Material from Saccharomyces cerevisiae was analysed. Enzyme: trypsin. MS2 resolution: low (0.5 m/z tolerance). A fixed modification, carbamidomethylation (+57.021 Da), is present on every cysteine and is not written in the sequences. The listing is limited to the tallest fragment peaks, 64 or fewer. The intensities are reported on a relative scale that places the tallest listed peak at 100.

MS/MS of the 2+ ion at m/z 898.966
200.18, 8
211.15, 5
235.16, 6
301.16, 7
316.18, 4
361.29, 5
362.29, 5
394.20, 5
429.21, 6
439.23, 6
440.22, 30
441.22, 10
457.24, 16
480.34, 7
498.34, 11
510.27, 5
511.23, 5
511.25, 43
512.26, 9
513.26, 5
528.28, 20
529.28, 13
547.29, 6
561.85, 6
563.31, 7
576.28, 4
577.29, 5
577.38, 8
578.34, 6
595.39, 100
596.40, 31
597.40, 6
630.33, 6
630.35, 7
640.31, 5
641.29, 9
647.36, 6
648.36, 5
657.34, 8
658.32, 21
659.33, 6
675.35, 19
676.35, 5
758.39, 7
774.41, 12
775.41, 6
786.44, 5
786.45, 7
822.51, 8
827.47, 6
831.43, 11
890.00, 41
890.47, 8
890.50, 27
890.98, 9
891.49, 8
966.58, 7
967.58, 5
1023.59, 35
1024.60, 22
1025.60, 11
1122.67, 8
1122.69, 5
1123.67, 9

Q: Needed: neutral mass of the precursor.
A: Result 1795.917 Da; calc: (m/z − 1.00728) × 2.

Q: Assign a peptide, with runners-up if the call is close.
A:
- QVNDAFVGGSNIPHTLK (very high)

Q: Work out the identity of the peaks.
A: 200.18 -> a2, 211.15 -> b2-NH3, 361.29 -> y3, 429.21 -> a4, 439.23 -> b4-H2O, 440.22 -> b4-NH3, 441.22 -> b4-NH3 M+1, 457.24 -> b4, 480.34 -> y4-H2O, 498.34 -> y4, 510.27 -> b5-H2O, 511.25 -> b5-NH3, 512.26 -> b5-NH3 M+1, 528.28 -> b5, 561.85 -> y11 2+, 577.38 -> y5-H2O, 595.39 -> y5, 596.40 -> y5 M+1, 647.36 -> a6, 657.34 -> b6-H2O, 658.32 -> b6-NH3, 659.33 -> b6-NH3 M+1, 675.35 -> b6, 676.35 -> b6 M+1, 774.41 -> b7, 775.41 -> b7 M+1, 822.51 -> y7, 831.43 -> b8, 890.00 -> precursor-H2O 2+, 966.58 -> y9, 967.58 -> y9 M+1, 1023.59 -> y10, 1024.60 -> y10 M+1, 1122.67 -> y11